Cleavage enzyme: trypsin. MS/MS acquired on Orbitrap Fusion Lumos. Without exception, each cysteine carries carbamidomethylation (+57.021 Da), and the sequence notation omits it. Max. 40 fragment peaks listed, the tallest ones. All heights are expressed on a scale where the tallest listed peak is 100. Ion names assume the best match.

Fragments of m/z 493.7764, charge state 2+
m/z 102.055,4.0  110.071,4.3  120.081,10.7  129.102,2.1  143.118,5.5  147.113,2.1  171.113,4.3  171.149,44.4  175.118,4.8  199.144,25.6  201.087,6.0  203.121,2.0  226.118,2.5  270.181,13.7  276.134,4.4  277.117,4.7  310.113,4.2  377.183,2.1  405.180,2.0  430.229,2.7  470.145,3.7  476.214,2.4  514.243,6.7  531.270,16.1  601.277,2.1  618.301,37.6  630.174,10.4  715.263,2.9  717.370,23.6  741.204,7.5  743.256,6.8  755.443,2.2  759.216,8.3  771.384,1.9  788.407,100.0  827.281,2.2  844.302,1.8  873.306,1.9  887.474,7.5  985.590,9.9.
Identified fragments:
143.12 → int VA-CO
171.11 → int VA
171.15 → a2
175.12 → y1
199.14 → b2
226.12 → int PQ
270.18 → b3
514.24 → y4-NH3
531.27 → y4
601.28 → y5-NH3
618.30 → y5
717.37 → y6
771.38 → y7-NH3
788.41 → y7
887.47 → y8
Peptide: VVAVSPQMR
Estimated confidence: 0.99
Alternative assignments: nothing close
Chemical formula: C42H75N13O12S | Error: +0.4 ppm | Explained intensity: 73% | Backbone bonds with an ion: 6 of 8 | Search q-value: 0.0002 | Order taken from the database: P6-M8